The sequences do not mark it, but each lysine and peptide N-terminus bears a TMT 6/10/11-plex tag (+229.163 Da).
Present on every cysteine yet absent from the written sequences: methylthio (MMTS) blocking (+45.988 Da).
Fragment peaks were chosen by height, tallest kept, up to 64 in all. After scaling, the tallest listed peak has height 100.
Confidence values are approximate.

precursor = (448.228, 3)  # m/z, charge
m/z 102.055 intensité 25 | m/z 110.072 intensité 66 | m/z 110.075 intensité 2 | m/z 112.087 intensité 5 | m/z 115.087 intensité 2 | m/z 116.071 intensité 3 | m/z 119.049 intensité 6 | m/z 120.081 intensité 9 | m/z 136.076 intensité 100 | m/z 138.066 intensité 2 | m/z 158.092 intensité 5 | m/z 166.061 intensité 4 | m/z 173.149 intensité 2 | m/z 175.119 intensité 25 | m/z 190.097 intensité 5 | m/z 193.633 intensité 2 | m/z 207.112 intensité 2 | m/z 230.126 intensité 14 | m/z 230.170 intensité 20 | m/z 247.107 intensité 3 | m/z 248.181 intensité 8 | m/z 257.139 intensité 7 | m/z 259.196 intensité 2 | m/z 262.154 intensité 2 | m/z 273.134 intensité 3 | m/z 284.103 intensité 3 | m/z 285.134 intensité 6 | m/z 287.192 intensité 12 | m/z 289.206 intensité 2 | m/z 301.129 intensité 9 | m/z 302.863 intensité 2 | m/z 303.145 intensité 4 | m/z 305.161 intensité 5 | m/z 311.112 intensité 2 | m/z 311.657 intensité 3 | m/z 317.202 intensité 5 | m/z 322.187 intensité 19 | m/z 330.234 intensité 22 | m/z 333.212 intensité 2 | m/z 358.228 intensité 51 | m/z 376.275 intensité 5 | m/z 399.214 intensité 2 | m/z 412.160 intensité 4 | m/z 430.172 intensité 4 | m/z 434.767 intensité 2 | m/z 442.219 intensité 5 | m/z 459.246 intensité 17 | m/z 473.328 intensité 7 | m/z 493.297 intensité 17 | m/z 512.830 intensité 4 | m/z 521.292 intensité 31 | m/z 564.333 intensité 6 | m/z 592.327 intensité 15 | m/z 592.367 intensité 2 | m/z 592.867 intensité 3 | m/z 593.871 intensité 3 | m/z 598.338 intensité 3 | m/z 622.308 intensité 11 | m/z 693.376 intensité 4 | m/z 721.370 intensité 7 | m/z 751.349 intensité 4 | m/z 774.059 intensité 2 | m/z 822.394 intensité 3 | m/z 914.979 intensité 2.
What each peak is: 175.119 (y1 +R) | 322.187 (y2 +F) | 459.246 (y3 +H) | 230.126 (y3^2) | 622.308 (y4 +Y) | 311.657 (y4^2) | 751.349 (y5 +E) | 822.394 (y6 +A) | 287.192 (b1 +G) | 358.228 (b2 +A) | 521.292 (b3 +Y) | 592.327 (b4 +A) | 721.370 (b5 +E) | 158.092 (y1-NH3) | 305.161 (y2-NH3) | 303.145 (y4-NH3^2) | 259.196 (a1) | 330.234 (a2) | 493.297 (a3) | 564.333 (a4) | 693.376 (a5) | 257.139 (int. HF-CO) | 273.134 (int. YH-CO) | 285.134 (int. HF) | 301.129 (int. YH) | 412.160 (int. EYH-H2O) | 430.172 (int. EYH) | 102.055 (E immonium) | 110.072 (H immonium) | 112.087 (R-NH3 immonium) | 120.081 (F immonium) | 136.076 (Y immonium) | 230.170 (whole tag)
Likeliest peptide: GAYAEYHFR
Estimated confidence: 0.99
Elemental formula: C60[13C]4H88N15[15N]O16; Monoisotopic mass: 1341.6669 Da; Share of listed intensity explained: 84%; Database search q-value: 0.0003; Organism: Oryctolagus cuniculus; Stretches of unproven order: none

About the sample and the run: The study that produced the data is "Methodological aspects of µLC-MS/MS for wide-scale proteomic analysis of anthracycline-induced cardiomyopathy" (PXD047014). The sample originates from Oryctolagus cuniculus. The study tests whether microflow LC-MS/MS can replace nanoflow LC-MS/MS for deep TMT-based proteomics, applied to rabbit left ventricular myocardium from severe daunorubicin-induced cardiomyopathy. Three daunorubicin-treated and three saline control rabbits were TMT-labelled, pooled, and analysed after 1D or 2D (high-pH fractionation) separation. Experimental condition: strain: New Zealand White; material: left ventricular myocardium; tmt channels: daunorubicin-treated and saline control, 3 animals each. Protease: trypsin. MS/MS on Q Exactive, fragmentation by HCD.